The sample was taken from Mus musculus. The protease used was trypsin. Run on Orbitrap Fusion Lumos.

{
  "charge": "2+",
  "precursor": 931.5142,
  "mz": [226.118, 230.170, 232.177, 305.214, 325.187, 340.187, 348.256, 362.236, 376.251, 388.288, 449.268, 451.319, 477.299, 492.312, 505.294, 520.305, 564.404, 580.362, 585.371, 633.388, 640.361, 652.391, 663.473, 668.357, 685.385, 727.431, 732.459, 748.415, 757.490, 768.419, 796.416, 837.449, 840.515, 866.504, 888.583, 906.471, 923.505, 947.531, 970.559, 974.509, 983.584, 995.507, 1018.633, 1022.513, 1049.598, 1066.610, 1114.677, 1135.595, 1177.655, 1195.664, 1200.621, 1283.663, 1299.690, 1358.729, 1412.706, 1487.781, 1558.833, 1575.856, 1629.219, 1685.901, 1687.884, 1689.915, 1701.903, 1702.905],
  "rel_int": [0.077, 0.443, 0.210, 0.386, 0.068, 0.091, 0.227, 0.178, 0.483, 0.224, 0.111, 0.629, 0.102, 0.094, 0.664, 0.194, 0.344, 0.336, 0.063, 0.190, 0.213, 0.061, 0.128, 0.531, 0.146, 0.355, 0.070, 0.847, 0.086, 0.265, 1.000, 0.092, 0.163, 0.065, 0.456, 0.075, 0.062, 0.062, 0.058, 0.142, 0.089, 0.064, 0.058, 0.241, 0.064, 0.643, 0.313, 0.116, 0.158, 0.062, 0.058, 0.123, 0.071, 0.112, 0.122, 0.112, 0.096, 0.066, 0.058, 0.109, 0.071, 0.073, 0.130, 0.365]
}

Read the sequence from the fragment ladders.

Neutral precursor mass: 1861.014 Da, from m/z 931.5142 at charge 2+.

With water plus a proton (19.018) as the starting point, the y ladder from the C-terminus reads:
y1 451.319: +432.301 = K(+304.21)
y2 580.362: +129.043 = E
y3 727.431: +147.069 = F
y4 840.515: +113.084 = L/I
y6 1066.610: +226.095 = a gap that may be E + P (this step gives no order)
Subtract the last y ion from the whole peptide (MH+): 795.41 = an unread stretch

b series, reading in from the N-terminus, initial value a proton (1.007):
b1 376.251: +375.244 = A with the terminal +304.21
b2 505.294: +129.043 = E
b3 668.357: +163.063 = Y
b4 796.416: +128.059 = Q
b6 1022.513: +226.097 = a gap that may be E + P (this step gives no order)
b7 1135.595: +113.082 = L/I
What is left from the last b ion to MH+ less water: 708.42 = an unread stretch

So far the sequence reads (+304.21)-AEYQ[226.097 Da]LFEK(+304.21), with masses in place of the unread parts. Leu and Ile weigh the same, so both are written L.

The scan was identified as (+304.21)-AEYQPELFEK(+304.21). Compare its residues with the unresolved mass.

Gap 226.097 -> PE (226.095)
The whole peptide comes to 1861.012 Da, against 1861.014 measured.

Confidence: very high, 99%
Marked peaks:
- internal QP, 226.12
- whole tag, 305.21
- internal PEL, 340.19
- a1, 348.26
- b1, 376.25
- y1, 451.32
- a2, 477.30
- b2, 505.29
- y2, 580.36
- a3, 640.36
- b3, 668.36
- y3, 727.43
- a4, 768.42
- b4, 796.42
- y4, 840.52
- b6, 1022.51
- y6, 1066.61
- b7, 1135.60